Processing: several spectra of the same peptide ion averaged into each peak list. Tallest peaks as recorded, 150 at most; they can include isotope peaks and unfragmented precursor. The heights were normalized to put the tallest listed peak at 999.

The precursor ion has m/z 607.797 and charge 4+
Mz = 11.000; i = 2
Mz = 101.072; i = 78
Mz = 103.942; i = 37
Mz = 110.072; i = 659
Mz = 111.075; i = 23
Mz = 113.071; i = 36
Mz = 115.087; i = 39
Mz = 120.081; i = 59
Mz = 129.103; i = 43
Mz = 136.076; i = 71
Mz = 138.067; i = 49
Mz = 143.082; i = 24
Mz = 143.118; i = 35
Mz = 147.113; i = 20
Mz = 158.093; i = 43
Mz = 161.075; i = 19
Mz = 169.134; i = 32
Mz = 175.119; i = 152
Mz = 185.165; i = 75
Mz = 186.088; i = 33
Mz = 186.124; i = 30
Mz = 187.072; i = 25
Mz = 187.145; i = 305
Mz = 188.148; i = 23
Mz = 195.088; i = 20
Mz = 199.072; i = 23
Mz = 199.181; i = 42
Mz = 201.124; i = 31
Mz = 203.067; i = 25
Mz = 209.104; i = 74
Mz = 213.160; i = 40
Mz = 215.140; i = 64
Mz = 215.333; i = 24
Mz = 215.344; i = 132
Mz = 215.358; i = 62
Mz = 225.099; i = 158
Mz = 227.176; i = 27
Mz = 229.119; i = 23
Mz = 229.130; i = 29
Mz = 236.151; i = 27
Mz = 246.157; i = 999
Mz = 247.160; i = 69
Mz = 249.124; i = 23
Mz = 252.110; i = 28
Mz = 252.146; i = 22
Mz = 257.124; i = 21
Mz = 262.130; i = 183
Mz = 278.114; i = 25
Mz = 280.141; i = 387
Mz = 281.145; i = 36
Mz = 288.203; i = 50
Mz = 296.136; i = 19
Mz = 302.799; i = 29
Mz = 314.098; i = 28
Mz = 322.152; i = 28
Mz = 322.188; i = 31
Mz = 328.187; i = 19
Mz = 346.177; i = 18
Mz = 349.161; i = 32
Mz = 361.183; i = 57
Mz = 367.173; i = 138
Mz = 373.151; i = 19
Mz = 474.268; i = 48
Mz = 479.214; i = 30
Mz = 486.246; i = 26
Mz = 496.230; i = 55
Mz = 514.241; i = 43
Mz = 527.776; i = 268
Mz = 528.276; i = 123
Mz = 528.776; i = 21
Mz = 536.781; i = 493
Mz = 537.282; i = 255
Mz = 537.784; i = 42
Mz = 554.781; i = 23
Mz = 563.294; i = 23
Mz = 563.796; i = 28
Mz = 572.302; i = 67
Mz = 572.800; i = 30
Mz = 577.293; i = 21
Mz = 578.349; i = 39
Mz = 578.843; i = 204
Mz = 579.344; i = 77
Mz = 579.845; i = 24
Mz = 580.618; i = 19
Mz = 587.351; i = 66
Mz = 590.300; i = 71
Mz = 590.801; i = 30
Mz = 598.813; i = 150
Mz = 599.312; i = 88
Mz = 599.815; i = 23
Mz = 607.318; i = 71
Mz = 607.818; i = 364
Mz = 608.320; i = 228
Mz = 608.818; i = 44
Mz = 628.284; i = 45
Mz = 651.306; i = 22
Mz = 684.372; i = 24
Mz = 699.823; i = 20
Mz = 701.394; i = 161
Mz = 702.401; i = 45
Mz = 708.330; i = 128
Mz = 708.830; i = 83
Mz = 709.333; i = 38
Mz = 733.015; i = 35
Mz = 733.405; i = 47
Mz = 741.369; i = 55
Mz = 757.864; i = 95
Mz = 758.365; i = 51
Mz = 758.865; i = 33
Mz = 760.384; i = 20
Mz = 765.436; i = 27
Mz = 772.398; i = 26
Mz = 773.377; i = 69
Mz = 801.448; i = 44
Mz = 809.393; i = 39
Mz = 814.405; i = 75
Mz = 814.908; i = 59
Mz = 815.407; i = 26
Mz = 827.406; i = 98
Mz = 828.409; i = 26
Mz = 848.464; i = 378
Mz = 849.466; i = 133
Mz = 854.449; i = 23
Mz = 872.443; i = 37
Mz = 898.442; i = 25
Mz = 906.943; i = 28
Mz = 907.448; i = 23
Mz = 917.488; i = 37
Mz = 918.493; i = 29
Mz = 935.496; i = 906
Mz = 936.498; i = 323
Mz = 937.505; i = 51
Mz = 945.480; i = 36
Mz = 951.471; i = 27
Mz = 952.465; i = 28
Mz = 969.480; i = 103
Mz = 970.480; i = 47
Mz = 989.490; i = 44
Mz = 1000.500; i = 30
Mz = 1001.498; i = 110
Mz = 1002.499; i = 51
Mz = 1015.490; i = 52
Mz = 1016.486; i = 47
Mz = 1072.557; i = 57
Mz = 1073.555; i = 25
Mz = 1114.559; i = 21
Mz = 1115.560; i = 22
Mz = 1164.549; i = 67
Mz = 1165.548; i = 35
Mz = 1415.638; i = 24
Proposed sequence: TLQSDAGQLVGGHYEVSC(+57.02)HTIR
P(correct): 99%
Not ruled out: none
Molecular formula: C102H162N32O35S | Calculated monoisotopic mass: 2427.1601 Da | Bonds covered: 11 of 21 | Stretches of unproven order: T1-L2, Q3-A6, G7-Q8, Y14-E15, S17-T20
Marked peaks: {"175.119": "y1", "288.203": "y2", "773.377": "y6", "872.443": "y7", "1164.549": "y9", "651.306": "y10++", "708.330": "y12++", "757.864": "y13++", "814.405": "y14++", "906.943": "y16++", "215.140": "b2", "158.093": "y1-NH3", "186.124": "y3-H2O++", "187.145": "a2", "252.110": "GGH internal", "257.124": "AGQ internal", "479.214": "YEVS internal", "101.072": "imm(Q)", "110.072": "imm(H)", "136.076": "imm(Y)", "111.075": "imm(H) iso1", "188.148": "a2 iso1", "708.830": "y12++ iso1", "709.333": "y12++ iso2", "758.365": "y13++ iso1", "758.865": "y13++ iso2", "814.908": "y14++ iso1", "815.407": "y14++ iso2", "907.448": "y16++ iso1", "1165.548": "y9 iso1"}

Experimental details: Biological source: Escherichia coli. Fragmentation: HCD.